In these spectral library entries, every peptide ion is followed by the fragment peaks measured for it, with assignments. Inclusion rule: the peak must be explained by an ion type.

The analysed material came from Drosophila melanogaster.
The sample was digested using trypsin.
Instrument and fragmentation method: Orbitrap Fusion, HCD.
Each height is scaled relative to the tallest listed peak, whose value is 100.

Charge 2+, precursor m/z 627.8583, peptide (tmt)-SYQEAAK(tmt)
136.075 9 immonium Y
230.169 100 cleaved tag
258.108 2 internal-QE
289.206 17 a1
292.128 4 internal-YQ
317.201 35 b1
329.145 2 internal-QEA
376.275 40 y1
421.171 3 internal-YQE
447.312 28 y2
452.270 17 a2
462.254 4 b2-18
480.265 25 b2
518.349 38 y3
580.329 13 a3
608.323 32 b3
618.852 7 parent-18^2+
619.344 7 parent-17^2+
647.392 25 y4
709.370 18 a4
737.365 53 b4
757.441 3 y5-18
758.424 9 y5-17
775.450 19 y5
780.408 9 a5
808.403 39 b5
851.445 6 a6
879.439 25 b6
938.515 21 y6
Certainty: 0.99

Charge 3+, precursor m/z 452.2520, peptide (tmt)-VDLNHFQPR
110.071 100 immonium H
112.087 3 immonium R-17
120.081 19 immonium F
158.092 6 y1-17
175.119 20 y1
230.170 16 cleaved tag
252.109 2 internal-NH
255.145 22 y2-17
257.139 2 internal-HF-28
272.171 21 y2
276.134 4 internal-FQ
285.134 2 internal-HF
301.243 7 a1
329.239 7 b1
342.682 4 y5^2+
365.193 4 internal-LNH
382.218 23 y3-18
383.204 7 y3-17
396.216 4 b5-17^2+
400.230 16 y3
404.729 4 b5^2+
413.192 2 internal-HFQ
444.265 55 b2
447.734 3 y7-17^2+
513.759 2 y8^2+
529.354 8 a3
547.298 43 y4
557.349 14 b3
643.396 9 a4
671.391 29 b4
684.355 11 y5
791.424 5 b5-17
798.400 3 y6
1009.484 2 y8-17
Certainty: 0.99

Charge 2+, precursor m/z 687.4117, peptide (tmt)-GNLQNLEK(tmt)
230.170 100 cleaved tag
259.196 5 a1
287.191 14 b1
356.192 5 internal-NLQ
373.240 9 a2
376.275 47 y1
401.234 32 b2
486.324 27 a3
487.309 6 y2-18
505.318 25 y2
514.318 24 b3
614.382 11 a4
618.402 17 y3
642.377 37 b4
678.405 6 parent-18^2+
678.897 25 parent-17^2+
715.418 5 y4-17
728.423 7 a5
732.445 27 y4
756.420 40 b5
841.507 11 a6
842.495 5 y5-18
843.477 10 y5-17
860.504 19 y5
869.504 22 b6
970.550 5 a7
973.587 9 y6
998.547 25 b7
1087.629 5 y7
Certainty: 0.99

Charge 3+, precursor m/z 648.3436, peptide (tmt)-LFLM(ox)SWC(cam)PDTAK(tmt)
133.043 23 immonium C(cam)
159.091 100 immonium W
230.169 78 cleaved tag
315.259 7 a1
343.254 17 b1
376.276 25 y1
447.312 18 y2
462.327 8 a2
490.322 34 b2
548.359 35 y3
603.407 50 b3
663.387 25 y4
686.442 17 b4-64
742.427 10 y5-18
750.441 24 b4
760.439 61 y5
773.476 18 b5-64
920.471 11 y6
Certainty: 0.99